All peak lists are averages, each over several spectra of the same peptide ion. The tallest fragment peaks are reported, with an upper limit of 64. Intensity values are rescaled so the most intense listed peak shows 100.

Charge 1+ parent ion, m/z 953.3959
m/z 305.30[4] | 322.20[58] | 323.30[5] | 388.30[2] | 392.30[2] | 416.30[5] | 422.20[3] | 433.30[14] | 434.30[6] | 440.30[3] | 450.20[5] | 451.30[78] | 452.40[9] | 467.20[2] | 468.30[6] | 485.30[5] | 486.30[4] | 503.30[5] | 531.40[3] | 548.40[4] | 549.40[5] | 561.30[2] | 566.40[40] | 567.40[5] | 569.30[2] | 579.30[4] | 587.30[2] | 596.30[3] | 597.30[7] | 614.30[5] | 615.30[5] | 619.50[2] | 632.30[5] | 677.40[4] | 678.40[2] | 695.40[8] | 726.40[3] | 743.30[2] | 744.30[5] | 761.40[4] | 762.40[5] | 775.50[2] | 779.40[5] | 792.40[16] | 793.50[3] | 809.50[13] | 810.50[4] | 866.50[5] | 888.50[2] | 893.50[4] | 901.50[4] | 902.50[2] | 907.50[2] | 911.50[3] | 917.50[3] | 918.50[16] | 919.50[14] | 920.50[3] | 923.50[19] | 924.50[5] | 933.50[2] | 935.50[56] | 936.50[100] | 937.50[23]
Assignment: SGNEDEFR
Confidence: very high, 99%
Fragment annotation: 322.20 y2; 433.30 y3-H2O; 434.30 y3-H2O iso1; 451.30 y3; 452.40 y3 iso1; 566.40 y4; 567.40 y4 iso1; 792.40 y6-NH3; 793.50 y6-NH3 iso1; 809.50 y6; 810.50 y6 iso1; 935.50 precursor-H2O; 936.50 precursor-NH3

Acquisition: The sample under study is from Rattus norvegicus. Fragmentation type: CID. Fragment m/z values are accurate only to about 0.5.